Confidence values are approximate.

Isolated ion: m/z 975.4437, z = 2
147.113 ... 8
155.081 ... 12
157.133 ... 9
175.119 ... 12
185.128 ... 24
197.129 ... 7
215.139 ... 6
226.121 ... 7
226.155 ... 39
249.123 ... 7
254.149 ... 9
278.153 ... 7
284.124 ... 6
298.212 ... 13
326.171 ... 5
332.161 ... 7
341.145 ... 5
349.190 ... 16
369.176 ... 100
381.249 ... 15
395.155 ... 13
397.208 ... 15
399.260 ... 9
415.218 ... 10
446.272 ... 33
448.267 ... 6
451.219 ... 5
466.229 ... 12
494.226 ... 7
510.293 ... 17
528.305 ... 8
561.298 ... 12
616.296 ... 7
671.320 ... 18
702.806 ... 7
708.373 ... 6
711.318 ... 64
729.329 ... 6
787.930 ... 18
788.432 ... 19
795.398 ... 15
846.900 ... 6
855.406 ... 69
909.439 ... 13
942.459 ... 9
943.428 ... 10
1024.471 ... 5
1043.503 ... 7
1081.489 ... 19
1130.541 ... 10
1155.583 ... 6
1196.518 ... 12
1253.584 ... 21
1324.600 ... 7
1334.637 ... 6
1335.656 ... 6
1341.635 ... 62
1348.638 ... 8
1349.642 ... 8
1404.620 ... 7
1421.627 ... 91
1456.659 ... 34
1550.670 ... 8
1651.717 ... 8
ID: [-17.0265]-QEPGVDPNSTTETYVAMK
Chance of being right: 99%
Formula: C83H128N20O32S | Share of listed intensity explained: 38% | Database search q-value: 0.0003 | Order taken from the database: Q1-E2, P3-G4, P7-N8, T11-V15
Ions assigned: {"147.11": "y_1+", "254.15": "PGV internal", "278.15": "y_2+", "284.12": "EPG internal", "332.16": "y_3-NH3+", "349.19": "y_3+", "369.18": "PGVD internal", "395.16": "b_4+", "466.23": "a_5+", "494.23": "b_5+", "671.32": "y_12++", "855.41": "y_16++", "942.46": "y_8+", "1043.50": "y_9+", "1130.54": "y_10+", "1324.60": "y_12-NH3+", "1341.64": "y_12+", "1456.66": "y_13+"}

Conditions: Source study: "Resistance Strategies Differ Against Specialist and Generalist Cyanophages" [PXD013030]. The sample: organism: Synechococcus; treatment: uninfected. For digestion, trypsin was used. MS instrument: Q Exactive | fragmentation: HCD.